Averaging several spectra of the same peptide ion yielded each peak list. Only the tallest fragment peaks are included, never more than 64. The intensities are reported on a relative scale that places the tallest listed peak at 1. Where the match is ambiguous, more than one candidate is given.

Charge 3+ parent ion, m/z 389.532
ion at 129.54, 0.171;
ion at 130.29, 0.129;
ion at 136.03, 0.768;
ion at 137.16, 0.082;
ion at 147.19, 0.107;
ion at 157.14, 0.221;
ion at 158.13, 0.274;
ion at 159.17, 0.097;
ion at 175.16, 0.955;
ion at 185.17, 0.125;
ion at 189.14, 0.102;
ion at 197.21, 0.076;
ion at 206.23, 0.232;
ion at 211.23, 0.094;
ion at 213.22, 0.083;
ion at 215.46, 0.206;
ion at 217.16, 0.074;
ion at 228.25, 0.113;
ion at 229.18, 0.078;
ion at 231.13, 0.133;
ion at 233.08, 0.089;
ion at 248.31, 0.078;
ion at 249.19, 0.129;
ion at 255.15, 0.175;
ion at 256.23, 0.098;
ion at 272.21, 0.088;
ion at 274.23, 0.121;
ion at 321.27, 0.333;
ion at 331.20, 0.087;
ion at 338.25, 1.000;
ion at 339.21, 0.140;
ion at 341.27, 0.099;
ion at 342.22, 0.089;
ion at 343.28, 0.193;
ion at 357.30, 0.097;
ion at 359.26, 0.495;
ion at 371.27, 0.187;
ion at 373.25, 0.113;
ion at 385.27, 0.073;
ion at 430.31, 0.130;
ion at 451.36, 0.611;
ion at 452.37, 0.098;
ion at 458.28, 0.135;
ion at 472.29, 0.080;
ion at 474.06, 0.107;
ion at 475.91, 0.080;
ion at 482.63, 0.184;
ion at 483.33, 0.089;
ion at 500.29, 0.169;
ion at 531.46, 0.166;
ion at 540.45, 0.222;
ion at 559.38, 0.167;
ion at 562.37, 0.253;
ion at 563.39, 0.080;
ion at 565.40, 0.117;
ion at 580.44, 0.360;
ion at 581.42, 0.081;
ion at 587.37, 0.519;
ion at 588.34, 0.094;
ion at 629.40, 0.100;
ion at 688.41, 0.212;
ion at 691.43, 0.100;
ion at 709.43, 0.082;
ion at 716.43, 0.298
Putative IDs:
1. SDRVEELYR: 0.99
Modified residues: none
Chemical formula: C49H79N15O18
Calculated monoisotopic mass: 1165.5728 Da
Intensity explained: 53%
Residues the ladder does not order: D2-R3
Peak assignments: [(136.03, "Imm-Y"), (158.13, "y1-NH3"), (175.16, "y1"), (185.17, "b2-H2O"), (321.27, "y2-NH3"), (338.25, "y2"), (341.27, "b3-H2O"), (359.26, "b3"), (451.36, "y3"), (452.37, "y3 isotope"), (458.28, "b4"), (540.45, "y8^2"), (580.44, "y4"), (581.42, "y4 isotope"), (587.37, "b5"), (588.34, "b5 isotope"), (709.43, "y5"), (716.43, "b6")]

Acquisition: Species sampled: Zea mays. Fragmentation type: HCD. MS2 resolution: low (0.5 m/z tolerance).